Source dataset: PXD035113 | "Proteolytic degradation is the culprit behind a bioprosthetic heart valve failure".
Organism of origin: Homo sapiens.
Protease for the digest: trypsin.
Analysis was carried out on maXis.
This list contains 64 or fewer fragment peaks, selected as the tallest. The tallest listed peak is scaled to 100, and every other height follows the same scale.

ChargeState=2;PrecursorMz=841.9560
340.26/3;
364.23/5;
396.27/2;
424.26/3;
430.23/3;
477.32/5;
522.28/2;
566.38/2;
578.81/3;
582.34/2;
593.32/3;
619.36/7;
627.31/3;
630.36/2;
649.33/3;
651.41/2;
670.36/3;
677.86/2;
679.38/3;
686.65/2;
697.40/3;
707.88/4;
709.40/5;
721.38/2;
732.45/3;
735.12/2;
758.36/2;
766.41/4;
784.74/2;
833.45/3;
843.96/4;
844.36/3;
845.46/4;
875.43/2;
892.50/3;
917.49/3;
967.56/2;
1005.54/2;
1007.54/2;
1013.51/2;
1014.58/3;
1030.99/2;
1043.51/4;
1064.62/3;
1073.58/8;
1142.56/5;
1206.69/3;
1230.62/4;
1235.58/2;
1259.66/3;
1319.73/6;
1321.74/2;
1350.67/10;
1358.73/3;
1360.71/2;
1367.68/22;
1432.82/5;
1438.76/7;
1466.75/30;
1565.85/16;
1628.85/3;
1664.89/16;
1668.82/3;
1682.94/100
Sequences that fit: {"NPLVWVHASPEHVVV": "confident, 99%"}
PTMs: none
Elemental formula: C79H119N21O20
Error: +2.0 ppm
Share of listed intensity explained: 34%
Cleavages seen: 10 of 14
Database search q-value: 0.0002
From protein: Inter-alpha-trypsin inhibitor heavy chain H4 (ITIH4, Q14624)
Location: 789-803
Taxon: Homo sapiens
Observed mass: 1681.897 Da
Cleavage: one end was not made by the enzyme
Residues the ladder does not order: N1-L3, H7-A8, P10-E11
Peak labels: 679.38 = y6, 766.41 = y7, 1073.58 = y10, 1259.66 = y11, 1358.73 = y12, 424.26 = b4, 709.40 = b6, 917.49 = b8, 1230.62 = b11, 1367.68 = b12, 1466.75 = b13, 1565.85 = b14, 593.32 = b5-17, 1350.67 = b12-17, 1438.76 = a13, 833.45 = prec-17^2, 522.28 = internal VWVH